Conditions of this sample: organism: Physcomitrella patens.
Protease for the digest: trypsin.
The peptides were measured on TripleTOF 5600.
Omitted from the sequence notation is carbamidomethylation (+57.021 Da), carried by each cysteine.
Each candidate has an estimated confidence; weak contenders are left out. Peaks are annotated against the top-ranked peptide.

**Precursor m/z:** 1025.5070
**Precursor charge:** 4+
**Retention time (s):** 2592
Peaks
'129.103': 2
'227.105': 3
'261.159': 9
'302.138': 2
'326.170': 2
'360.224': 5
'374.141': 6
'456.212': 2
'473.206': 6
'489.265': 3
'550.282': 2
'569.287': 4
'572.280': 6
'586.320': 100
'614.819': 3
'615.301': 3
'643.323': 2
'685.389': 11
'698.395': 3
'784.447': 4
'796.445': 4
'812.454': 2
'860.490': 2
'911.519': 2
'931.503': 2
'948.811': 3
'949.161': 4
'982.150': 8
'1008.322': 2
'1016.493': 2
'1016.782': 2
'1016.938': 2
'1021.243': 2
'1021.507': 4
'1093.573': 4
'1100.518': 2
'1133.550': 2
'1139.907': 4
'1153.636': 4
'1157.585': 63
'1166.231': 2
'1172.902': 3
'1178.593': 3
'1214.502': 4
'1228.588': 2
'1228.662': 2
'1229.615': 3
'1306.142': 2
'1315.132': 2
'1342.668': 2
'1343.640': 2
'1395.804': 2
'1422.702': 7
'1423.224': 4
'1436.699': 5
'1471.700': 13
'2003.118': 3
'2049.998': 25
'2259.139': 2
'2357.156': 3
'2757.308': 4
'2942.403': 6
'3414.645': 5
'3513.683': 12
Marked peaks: 129.10 [y1-H2O+] | 261.16 [y2+] | 302.14 [b3+] | 326.17 [int(VPE)] | 360.22 [y3+] | 374.14 [int(PEM(ox))] | 456.21 [b5-H2O+] | 473.21 [int(PEM(ox)V)] | 489.27 [y4+] | 569.29 [y5-NH3+] | 586.32 [y5+] | 614.82 [y11++] | 685.39 [y6+] | 698.40 [b13++] | 784.45 [y7+] | 796.45 [b15++] | 812.45 [b8+] | 860.49 [b17++] | 911.52 [b9+] | 931.50 [y8+] | 1021.24 [p-NH3++++] | 1153.64 [b11+] | 1157.59 [y10+] | 1178.59 [b23++] | 1306.14 [b27-NH3++] | 1342.67 [y12+] | 1395.80 [b13+] | 1422.70 [b30-H3PO4++] | 1471.70 [y13+] | 2003.12 [b20+] | 2050.00 [p++] | 2757.31 [b28+] | 2942.40 [b30+] | 3414.65 [b34+] | 3513.68 [b35+]
Best hit: TAETAKPIVLENKPVAGPSVS(ph)GEGGSAENAPEM(ox)VVPEVNK, probability 0.75; or TAETAKPIVLENKPVAGPS(ph)VSGEGGSAENAPEM(ox)VVPEVNK, probability 0.10; or TAETAKPIVLENKPVAGPSVSGEGGS(ph)AENAPEM(ox)VVPEVNK, probability 0.10
Localization is not certain.
Observed mass: 4097.999 Da